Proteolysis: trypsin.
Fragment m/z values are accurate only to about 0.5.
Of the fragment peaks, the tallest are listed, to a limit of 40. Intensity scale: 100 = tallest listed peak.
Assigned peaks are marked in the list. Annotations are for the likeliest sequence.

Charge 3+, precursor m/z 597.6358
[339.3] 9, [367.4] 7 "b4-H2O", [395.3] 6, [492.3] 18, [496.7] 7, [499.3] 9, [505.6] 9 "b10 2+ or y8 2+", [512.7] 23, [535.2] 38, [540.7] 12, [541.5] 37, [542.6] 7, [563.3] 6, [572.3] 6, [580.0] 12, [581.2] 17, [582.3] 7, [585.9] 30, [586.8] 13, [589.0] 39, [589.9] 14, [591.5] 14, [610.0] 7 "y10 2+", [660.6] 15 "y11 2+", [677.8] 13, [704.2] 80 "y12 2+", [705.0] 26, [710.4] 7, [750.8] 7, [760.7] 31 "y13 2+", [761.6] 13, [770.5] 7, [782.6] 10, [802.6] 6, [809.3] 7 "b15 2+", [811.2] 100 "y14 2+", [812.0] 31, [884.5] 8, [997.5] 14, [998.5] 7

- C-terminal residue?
  Arginine, i.e. R.

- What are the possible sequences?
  {"GITISTAHVEYESEVR": "99%"}

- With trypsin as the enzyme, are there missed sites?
  Count: 0.